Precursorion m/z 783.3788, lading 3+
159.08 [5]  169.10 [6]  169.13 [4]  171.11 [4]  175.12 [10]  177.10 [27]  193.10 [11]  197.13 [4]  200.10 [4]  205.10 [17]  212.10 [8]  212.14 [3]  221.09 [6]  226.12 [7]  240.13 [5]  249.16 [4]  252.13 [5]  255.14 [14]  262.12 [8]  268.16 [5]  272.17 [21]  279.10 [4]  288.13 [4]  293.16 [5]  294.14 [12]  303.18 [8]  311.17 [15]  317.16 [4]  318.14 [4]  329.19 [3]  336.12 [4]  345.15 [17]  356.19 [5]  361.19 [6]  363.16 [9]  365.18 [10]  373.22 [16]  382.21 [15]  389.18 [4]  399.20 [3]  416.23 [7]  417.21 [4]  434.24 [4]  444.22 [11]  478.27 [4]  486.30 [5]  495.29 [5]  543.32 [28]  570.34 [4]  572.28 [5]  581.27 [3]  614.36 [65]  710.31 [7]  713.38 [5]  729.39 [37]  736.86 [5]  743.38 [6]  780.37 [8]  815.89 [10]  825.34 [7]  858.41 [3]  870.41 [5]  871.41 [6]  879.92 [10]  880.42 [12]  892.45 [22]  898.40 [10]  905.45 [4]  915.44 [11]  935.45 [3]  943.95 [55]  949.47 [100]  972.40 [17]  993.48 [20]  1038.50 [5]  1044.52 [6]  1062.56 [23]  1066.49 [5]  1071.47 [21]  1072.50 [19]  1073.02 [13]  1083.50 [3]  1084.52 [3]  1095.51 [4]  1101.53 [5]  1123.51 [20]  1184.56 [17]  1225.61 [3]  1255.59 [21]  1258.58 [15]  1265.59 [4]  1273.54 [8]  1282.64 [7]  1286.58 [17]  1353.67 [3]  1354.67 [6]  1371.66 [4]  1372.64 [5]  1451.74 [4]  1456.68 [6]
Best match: not identified
Precursor neutral mass: 2347.115 Da

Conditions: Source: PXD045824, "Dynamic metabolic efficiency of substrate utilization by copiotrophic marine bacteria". The study's record names Alteromonas macleodii and Ruegeria pomeroyi DSS-3. Digestion was done with trypsin. The spectra were recorded on Orbitrap Fusion.